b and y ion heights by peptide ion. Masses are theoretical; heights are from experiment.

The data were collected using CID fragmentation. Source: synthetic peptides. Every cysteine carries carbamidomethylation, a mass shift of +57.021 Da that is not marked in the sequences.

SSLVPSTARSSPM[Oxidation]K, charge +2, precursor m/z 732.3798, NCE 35
[288.155, 12] (b3), [294.148, 1] (y2), [387.224, 11] (b4)
[391.201, 3] (y3), [447.229, 1] (y8^2), [450.251, 1] (b9^2)
[478.233, 1] (y4), [484.277, 1] (b5), [493.767, 1] (b10^2)
[539.271, 40] (y10^2), [565.265, 1] (y5), [571.309, 1] (b6)
[588.806, 12] (y11^2), [645.348, 4] (y12^2), [659.327, 2] (b13^2)
[672.356, 2] (b7), [688.864, 5] (y13^2), [721.366, 1] (y6)
[743.393, 1] (b8), [792.403, 3] (y7), [893.451, 3] (y8)
[899.495, 2] (b9), [980.483, 4] (y9), [986.527, 1] (b10)
[1073.559, 7] (b11), [1077.536, 100] (y10), [1170.611, 1] (b12)
[1176.604, 1] (y11), [1289.688, 1] (y12), [1317.647, 1] (b13)

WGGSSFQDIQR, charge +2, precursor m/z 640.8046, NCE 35
[175.119, 1] (y1), [244.108, 10] (b2), [301.130, 11] (b3)
[303.178, 40] (y2), [330.177, 1] (y5^2), [388.162, 11] (b4)
[403.711, 1] (y6^2), [416.262, 49] (y3), [447.227, 7] (y7^2)
[475.194, 8] (b5), [519.254, 15] (y9^2), [531.289, 83] (y4)
[547.765, 7] (y10^2), [659.347, 93] (y5), [750.321, 11] (b7)
[806.416, 100] (y6), [865.348, 28] (b8), [893.448, 82] (y7)
[978.432, 12] (b9), [980.480, 29] (y8), [1037.501, 53] (y9)
[1094.522, 40] (y10), [1106.490, 14] (b10)

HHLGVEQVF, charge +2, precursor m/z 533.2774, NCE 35
[166.086, 5] (y1), [223.119, 1] (b4^2), [265.155, 4] (y2)
[275.125, 2] (b2), [337.174, 1] (b6^2), [388.209, 2] (b3)
[393.213, 3] (y3), [401.204, 49] (b7^2), [445.231, 1] (b4)
[450.738, 100] (b8^2), [522.256, 3] (y4), [544.299, 5] (b5)
[621.324, 1] (y5), [673.342, 5] (b6), [678.346, 1] (y6)
[791.430, 1] (y7), [801.400, 15] (b7), [900.469, 5] (b8)
[928.489, 1] (y8)

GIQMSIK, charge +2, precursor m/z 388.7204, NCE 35
[147.113, 3] (y1), [171.113, 26] (b2), [260.197, 2] (y2)
[299.171, 12] (b3), [303.668, 30] (y5^2), [347.229, 5] (y3)
[360.210, 2] (y6^2), [430.212, 2] (b4), [478.269, 25] (y4)
[517.244, 2] (b5), [606.328, 100] (y5), [630.328, 3] (b6)

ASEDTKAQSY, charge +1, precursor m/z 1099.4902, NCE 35
[397.172, 4] (y3), [403.146, 4] (b4), [468.209, 8] (y4)
[504.194, 34] (b5), [596.304, 24] (y5), [632.289, 29] (b6)
[697.352, 50] (y6), [703.326, 81] (b7), [812.378, 16] (y7)
[831.384, 100] (b8), [918.416, 72] (b9), [941.421, 7] (y8)
[1028.453, 3] (y9)

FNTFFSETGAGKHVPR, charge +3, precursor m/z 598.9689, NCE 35
[175.119, 1] (y1), [186.124, 1] (y3^2), [254.653, 4] (y4^2)
[262.119, 22] (b2), [272.172, 3] (y2), [347.211, 1] (y6^2)
[363.166, 8] (b3), [371.240, 2] (y3), [382.730, 1] (y7^2)
[411.241, 2] (y8^2), [461.764, 9] (y9^2), [508.299, 8] (y4)
[510.235, 3] (b4), [526.286, 8] (y10^2), [569.802, 43] (y11^2)
[636.394, 1] (y5), [643.336, 68] (y12^2), [644.304, 54] (b12^2)
[657.303, 2] (b5), [693.415, 1] (y6), [712.833, 1] (b13^2)
[716.870, 61] (y13^2), [744.335, 1] (b6), [762.367, 1] (b14^2)
[764.453, 1] (y7), [767.394, 100] (y14^2), [821.474, 1] (y8)
[824.416, 21] (y15^2), [873.378, 1] (b7), [922.522, 1] (y9)
[974.425, 1] (b8), [1031.447, 1] (b9), [1051.564, 1] (y10)
[1102.484, 1] (b10), [1138.596, 1] (y11), [1159.505, 1] (b11)
[1285.665, 1] (y12), [1287.600, 1] (b12)

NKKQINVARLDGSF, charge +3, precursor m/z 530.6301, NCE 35
[166.086, 20] (y1), [186.124, 2] (b3^2), [243.145, 3] (b2)
[250.153, 1] (b4^2), [253.118, 7] (y2), [306.695, 3] (b5^2)
[310.140, 2] (y3), [347.680, 2] (y6^2), [363.716, 3] (b6^2)
[371.240, 1] (b3), [383.198, 2] (y7^2), [425.167, 2] (y4)
[432.732, 1] (y8^2), [448.769, 3] (b8^2), [499.299, 6] (b4)
[538.251, 1] (y5), [546.296, 1] (y10^2), [583.362, 12] (b10^2)
[612.383, 8] (b5), [640.875, 20] (b11^2), [669.386, 37] (b12^2)
[674.373, 27] (y12^2), [694.352, 13] (y6), [712.902, 100] (b13^2)
[726.426, 2] (b6), [738.420, 4] (y13^2), [765.389, 41] (y7)
[825.494, 1] (b7), [864.457, 15] (y8), [896.531, 1] (b8)
[978.500, 6] (y9), [1052.632, 1] (b9), [1091.584, 1] (y10)
[1165.716, 1] (b10), [1219.643, 1] (y11), [1280.743, 1] (b11)
[1347.738, 1] (y12)

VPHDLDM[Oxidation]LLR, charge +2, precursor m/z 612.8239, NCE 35
[175.119, 1] (y1), [197.128, 1] (b2), [288.203, 1] (y2)
[332.178, 1] (y5^2), [334.187, 1] (b3), [339.166, 1] (b6^2)
[401.287, 1] (y3), [412.684, 1] (b7^2), [446.234, 1] (y7^2)
[449.214, 1] (b4), [514.763, 100] (y8^2), [548.323, 3] (y4)
[562.298, 1] (b5), [563.290, 15] (y9^2), [663.349, 2] (y5)
[677.325, 2] (b6), [776.433, 3] (y6), [824.361, 1] (b7)
[891.460, 4] (y7), [937.445, 1] (b8), [1028.519, 3] (y8)
[1050.529, 2] (b9), [1125.572, 1] (y9)

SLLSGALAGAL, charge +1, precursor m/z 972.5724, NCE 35
[401.239, 1] (b4), [444.282, 4] (y5), [515.319, 2] (y6)
[529.298, 5] (b6), [572.340, 4] (y7), [642.382, 14] (b7)
[659.372, 7] (y8), [713.419, 38] (b8), [770.441, 23] (b9)
[772.456, 8] (y9), [841.478, 100] (b10), [885.540, 1] (y10)

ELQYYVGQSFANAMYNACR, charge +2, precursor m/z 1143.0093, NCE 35
[335.150, 2] (y2), [371.193, 2] (b3), [406.187, 7] (y3)
[520.230, 24] (y4), [534.256, 4] (b4), [535.729, 1] (y9^2)
[609.263, 1] (y10^2), [683.293, 43] (y5), [697.319, 9] (b5)
[716.808, 1] (y12^2), [745.319, 1] (y13^2), [796.388, 22] (b6)
[814.333, 37] (y6), [853.409, 6] (b7), [876.385, 2] (y15^2)
[885.371, 28] (y7), [957.917, 10] (y16^2), [981.468, 17] (b8)
[999.414, 45] (y8), [1021.946, 12] (y17^2), [1068.500, 16] (b9)
[1070.451, 39] (y9), [1078.488, 7] (y18^2), [1215.568, 6] (b10)
[1217.519, 33] (y10), [1286.605, 15] (b11), [1304.551, 54] (y11)
[1400.648, 9] (b12), [1432.610, 15] (y12), [1471.685, 18] (b13)
[1489.631, 100] (y13), [1588.699, 31] (y14), [1602.726, 14] (b14)
[1751.763, 12] (y15), [1765.789, 12] (b15), [1879.832, 5] (b16)
[1914.826, 5] (y16), [1950.869, 5] (b17)

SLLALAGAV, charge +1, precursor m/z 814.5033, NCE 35
[246.145, 1] (y3), [314.207, 1] (b3), [317.182, 1] (y4)
[385.245, 4] (b4), [430.266, 6] (y5), [498.329, 11] (b5)
[501.303, 4] (y6), [569.366, 32] (b6), [614.387, 4] (y7)
[626.387, 27] (b7), [697.424, 100] (b8), [727.471, 1] (y8)

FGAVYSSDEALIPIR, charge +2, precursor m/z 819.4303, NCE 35
[276.134, 5] (b3), [288.203, 1] (y2), [375.203, 4] (b4)
[385.256, 100] (y3), [498.340, 41] (y4), [507.285, 1] (y9^2)
[538.266, 5] (b5), [550.801, 1] (y10^2), [611.424, 11] (y5)
[625.298, 2] (b6), [632.333, 1] (y11^2), [681.867, 2] (y12^2)
[682.461, 8] (y6), [712.330, 2] (b7), [717.385, 1] (y13^2)
[745.896, 1] (y14^2), [811.504, 5] (y7), [827.357, 1] (b8)
[926.531, 7] (y8), [956.400, 3] (b9), [1013.563, 15] (y9)
[1027.437, 7] (b10), [1100.595, 33] (y10), [1140.521, 34] (b11)
[1253.605, 82] (b12), [1263.658, 34] (y11), [1350.658, 1] (b13)
[1362.726, 3] (y12), [1433.763, 1] (y13), [1463.742, 3] (b14)
[1490.785, 1] (y14)